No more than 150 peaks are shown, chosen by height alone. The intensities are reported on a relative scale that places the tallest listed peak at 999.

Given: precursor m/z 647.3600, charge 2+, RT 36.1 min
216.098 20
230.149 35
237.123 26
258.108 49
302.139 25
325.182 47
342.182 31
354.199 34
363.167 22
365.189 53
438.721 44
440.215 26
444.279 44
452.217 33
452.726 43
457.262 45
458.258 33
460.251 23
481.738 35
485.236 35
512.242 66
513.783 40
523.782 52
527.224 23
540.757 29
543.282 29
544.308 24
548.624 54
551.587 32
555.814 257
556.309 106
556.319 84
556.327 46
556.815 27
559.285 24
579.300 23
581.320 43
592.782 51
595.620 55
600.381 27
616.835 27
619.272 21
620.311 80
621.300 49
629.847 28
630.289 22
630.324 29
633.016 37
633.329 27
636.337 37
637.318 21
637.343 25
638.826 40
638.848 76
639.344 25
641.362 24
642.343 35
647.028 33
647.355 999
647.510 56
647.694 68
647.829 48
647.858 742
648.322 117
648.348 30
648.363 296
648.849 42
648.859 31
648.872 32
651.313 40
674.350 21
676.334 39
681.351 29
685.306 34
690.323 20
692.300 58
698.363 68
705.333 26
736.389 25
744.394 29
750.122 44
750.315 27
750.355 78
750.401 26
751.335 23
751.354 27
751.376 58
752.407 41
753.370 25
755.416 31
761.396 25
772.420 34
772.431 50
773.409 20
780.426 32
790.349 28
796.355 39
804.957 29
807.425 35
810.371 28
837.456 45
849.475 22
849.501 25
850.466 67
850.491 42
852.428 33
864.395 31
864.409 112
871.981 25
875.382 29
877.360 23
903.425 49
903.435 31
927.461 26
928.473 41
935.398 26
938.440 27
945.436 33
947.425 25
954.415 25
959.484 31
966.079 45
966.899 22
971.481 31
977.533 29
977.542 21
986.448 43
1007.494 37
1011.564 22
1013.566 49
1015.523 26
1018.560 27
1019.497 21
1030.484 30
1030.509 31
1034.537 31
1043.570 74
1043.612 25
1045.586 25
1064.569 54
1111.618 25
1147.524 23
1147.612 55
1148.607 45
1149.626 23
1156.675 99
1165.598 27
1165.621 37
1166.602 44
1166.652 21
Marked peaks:
637.32: y5
750.40: y6 +I
849.48: y7 +V
977.53: y8 +Q
1064.57: y9 +S
1165.62: y10 +T
230.15: b2 +KT
544.31: b5 +SQV
772.42: b7 +ID
1018.56: b9 +VF
1147.61: b10 +E
523.78: y9-H2O(2+)
638.85: precursor-NH3(2+)
647.36: precursor(2+)
1148.61: b10+i
First choice: KTSQVIDVFEK (confidence 0.90)
Modified residues: none; Formula: C58H96N14O19; Calculated mass: 1292.6976 Da; Precursor error: +6.0 ppm; Intensity explained: 20%; Source protein: Large ribosomal subunit protein uL4 (rpl4, A0ABY6HSE1); Protein positions: 162-172; Precursor neutral mass: 1292.705 Da

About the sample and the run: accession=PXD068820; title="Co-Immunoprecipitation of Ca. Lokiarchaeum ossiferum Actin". Sample origin: Candidatus Lokiarchaeum ossiferum. Sample details: material: formaldehyde-crosslinked cell lysate; treatment: anti-Lokiactin antibody pull-down; extract: immunoprecipitation, on-bead digest. Digestion protease: trypsin. The measurements were made on timsTOF HT.